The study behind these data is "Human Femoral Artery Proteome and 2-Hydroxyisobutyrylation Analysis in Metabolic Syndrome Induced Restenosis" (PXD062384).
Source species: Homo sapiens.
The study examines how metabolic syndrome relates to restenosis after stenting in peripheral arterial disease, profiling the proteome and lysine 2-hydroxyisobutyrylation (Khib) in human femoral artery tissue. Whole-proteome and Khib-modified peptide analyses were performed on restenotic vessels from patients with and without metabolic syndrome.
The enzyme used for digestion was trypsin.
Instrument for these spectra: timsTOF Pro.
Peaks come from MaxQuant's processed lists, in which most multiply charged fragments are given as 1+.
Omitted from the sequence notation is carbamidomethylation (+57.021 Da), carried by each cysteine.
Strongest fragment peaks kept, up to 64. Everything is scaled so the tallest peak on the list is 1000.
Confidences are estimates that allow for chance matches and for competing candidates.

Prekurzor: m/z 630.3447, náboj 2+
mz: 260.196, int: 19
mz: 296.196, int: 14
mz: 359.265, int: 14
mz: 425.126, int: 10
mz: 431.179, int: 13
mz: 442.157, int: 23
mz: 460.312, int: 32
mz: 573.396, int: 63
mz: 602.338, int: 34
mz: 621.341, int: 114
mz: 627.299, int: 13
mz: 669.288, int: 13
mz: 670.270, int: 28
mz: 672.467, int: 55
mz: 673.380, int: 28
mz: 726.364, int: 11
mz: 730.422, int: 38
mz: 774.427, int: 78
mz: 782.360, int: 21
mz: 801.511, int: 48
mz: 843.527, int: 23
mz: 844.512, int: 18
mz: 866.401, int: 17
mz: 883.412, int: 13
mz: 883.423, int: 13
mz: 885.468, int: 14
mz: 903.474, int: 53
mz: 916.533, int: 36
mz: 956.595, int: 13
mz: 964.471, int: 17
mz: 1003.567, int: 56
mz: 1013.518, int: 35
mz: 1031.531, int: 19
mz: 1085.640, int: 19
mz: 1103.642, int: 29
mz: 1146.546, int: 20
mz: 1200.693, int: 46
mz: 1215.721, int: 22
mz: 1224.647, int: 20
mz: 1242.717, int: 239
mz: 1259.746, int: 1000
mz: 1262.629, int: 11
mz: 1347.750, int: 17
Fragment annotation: 260.196 (y2), 359.265 (y3), 460.312 (y4), 573.396 (y5), 672.467 (y6), 801.511 (y7), 916.533 (y8), 1003.567 (y9), 442.157 (b4-NH3), 669.288 (b6-H2O), 670.270 (b6-NH3), 782.360 (b7-H2O), 883.412 (b8-H2O), 621.341 (prec-H2O(2+)), 431.179 (SDEV internal)
Suggested sequence: QQSDEVLTVIK 0.99
Neutral mass: 1258.675 Da